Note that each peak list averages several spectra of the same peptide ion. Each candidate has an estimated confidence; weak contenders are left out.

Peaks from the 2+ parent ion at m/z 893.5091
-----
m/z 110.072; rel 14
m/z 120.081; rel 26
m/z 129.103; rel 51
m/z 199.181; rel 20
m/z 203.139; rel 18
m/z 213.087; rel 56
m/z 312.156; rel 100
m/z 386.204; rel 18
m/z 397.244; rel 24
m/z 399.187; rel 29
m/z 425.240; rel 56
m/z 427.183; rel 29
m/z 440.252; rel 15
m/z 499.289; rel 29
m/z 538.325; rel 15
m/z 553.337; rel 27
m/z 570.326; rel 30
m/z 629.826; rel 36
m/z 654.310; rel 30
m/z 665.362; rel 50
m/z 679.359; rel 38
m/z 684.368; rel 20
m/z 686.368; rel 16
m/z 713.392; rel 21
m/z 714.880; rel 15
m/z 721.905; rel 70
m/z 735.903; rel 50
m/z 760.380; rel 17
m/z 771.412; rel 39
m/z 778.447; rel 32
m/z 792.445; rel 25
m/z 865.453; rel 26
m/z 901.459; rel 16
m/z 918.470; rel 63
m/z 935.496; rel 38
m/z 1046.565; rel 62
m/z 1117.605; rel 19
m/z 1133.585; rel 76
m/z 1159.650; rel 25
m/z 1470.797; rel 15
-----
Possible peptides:
#1 KGAELANSFKPDVIIAL 99%
PTMs: none; Chemical formula: C82H136N20O24; Calculated mass: 1785.0036 Da; Intensity explained: 45%; Bonds covered: 10 of 16
Fragment annotation:
312.156	internal PDV
918.470	b9
1046.565	b10
425.240	internal PDVI
735.903	b14++
679.359	b13++
629.826	b12++
570.326	b6
499.289	b5
120.081	imm(F)
792.445	b15++
684.368	b7
203.139	y2
386.204	b4
538.325	internal PDVII
1470.797	b14
440.252	internal KPDV

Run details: The origin of the sample is Escherichia coli. The data were collected using HCD fragmentation.